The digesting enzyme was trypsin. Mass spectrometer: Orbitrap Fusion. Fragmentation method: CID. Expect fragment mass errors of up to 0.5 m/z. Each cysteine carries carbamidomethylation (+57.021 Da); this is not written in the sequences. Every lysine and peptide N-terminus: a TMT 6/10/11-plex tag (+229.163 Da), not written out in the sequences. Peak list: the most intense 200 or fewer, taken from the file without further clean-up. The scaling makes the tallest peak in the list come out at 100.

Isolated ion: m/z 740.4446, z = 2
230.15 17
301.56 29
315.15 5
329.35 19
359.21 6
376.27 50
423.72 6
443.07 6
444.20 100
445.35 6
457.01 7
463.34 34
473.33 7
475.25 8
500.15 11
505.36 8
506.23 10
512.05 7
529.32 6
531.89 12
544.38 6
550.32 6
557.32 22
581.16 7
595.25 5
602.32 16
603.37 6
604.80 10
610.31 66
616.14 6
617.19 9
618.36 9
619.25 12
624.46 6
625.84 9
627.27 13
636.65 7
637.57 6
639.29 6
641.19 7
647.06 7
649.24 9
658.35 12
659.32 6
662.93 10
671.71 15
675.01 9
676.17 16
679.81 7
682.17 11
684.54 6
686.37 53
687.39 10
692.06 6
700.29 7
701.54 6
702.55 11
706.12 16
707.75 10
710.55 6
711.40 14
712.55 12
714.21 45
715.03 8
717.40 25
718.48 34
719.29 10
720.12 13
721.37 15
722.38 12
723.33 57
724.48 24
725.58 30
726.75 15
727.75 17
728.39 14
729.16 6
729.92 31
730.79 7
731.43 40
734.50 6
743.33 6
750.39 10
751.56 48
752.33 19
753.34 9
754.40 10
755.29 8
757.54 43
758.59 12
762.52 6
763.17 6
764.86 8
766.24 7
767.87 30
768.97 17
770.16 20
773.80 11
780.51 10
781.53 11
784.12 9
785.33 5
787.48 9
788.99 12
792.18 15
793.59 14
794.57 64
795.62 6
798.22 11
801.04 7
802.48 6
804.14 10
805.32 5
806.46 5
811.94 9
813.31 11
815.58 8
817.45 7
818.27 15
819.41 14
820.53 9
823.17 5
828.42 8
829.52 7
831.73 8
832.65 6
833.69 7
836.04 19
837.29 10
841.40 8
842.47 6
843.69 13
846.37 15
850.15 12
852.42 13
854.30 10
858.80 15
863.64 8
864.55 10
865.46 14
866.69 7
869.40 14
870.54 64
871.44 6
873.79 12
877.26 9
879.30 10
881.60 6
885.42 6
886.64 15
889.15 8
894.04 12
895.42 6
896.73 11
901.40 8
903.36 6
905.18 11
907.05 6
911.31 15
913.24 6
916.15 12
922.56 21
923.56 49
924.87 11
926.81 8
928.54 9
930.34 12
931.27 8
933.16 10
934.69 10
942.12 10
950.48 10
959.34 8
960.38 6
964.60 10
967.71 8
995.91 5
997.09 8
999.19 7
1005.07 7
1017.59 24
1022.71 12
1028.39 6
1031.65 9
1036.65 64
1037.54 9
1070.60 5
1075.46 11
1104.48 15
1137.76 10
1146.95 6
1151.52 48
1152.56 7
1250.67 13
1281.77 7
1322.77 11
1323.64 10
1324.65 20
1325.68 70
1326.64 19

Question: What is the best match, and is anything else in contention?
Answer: VDIEAIFSK
Confidence in the match: 0.99

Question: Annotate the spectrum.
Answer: 329.35 = b1; 359.21 = y1-17; 376.27 = y1; 444.20 = b2; 463.34 = y2; 529.32 = a3; 557.32 = b3; 610.31 = y3; 686.37 = b4; 687.39 = b4 M+1; 723.33 = y4; 724.48 = y4 M+1; 731.43 = p-18^2+; 757.54 = b5; 758.59 = b5 M+1; 794.57 = y5; 795.62 = y5 M+1; 870.54 = b6; 871.44 = b6 M+1; 923.56 = y6; 1017.59 = b7; 1036.65 = y7; 1037.54 = y7 M+1; 1151.52 = y8; 1152.56 = y8 M+1

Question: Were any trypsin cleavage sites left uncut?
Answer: It has none.

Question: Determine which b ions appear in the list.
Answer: b1, b2, b3, b4, b5, b6 and b7.

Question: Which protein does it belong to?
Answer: RNA-binding Raly-like protein (RALYL, Q86SE5), residues 36 to 44.